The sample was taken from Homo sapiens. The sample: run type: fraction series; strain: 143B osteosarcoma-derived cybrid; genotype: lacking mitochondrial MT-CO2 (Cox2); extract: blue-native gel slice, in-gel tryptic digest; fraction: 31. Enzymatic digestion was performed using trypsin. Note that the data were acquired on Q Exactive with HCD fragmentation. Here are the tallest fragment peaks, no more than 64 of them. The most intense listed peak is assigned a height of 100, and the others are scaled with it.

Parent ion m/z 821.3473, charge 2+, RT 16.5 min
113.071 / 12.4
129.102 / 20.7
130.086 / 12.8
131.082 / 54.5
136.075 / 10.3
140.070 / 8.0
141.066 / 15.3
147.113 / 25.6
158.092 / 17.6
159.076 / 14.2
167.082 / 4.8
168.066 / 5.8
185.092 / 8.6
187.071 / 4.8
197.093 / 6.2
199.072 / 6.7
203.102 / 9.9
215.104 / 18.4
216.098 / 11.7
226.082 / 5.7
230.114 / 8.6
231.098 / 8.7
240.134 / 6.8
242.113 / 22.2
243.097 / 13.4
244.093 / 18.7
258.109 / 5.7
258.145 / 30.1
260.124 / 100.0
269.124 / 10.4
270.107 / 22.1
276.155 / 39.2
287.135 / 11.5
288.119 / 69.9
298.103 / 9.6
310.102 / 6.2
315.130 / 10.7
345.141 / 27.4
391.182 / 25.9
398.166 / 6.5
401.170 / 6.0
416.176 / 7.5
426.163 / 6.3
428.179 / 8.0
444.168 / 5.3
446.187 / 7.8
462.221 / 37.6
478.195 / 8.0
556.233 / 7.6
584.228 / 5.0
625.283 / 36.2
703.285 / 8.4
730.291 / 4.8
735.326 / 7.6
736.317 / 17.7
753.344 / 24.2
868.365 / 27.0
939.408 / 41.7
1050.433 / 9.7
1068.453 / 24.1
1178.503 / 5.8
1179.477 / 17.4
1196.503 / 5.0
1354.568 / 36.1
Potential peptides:
  [Carbamidomethyl]-TEGTQEADQYADEK [moderate]
Neutral mass: 1640.680 Da
Matched peaks: 129.102 = y1-H2O+, 130.086 = y1-NH3+, 131.082 = a1+, 136.075 = Y immonium, 147.113 = y1+, 159.076 = b1+, 187.071 = int. EG, 216.098 = int. DQ-CO, 230.114 = int. TQ, 244.093 = int. DQ, 258.109 = int. QE, 258.145 = y2-H2O+, 260.124 = a2+, 269.124 = int. GTQ-H2O, 270.107 = b2-H2O+, 276.155 = y2+, 287.135 = int. GTQ, 288.119 = b2+, 315.130 = int. ADQ, 345.141 = b3+, 391.182 = y3+, 416.176 = int. EGTQ, 428.179 = b4-H2O+, 446.187 = b4+, 462.221 = y4+, 478.195 = int. ADQY, 556.233 = b5-H2O+, 625.283 = y5+, 703.285 = b6+, 735.326 = y6-H2O+, 736.317 = y6-NH3+, 753.344 = y6+, 868.365 = y7+, 939.408 = y8+, 1050.433 = y9-H2O+, 1068.453 = y9+, 1178.503 = y10-H2O+, 1179.477 = y10-NH3+, 1196.503 = y10+, 1354.568 = y12+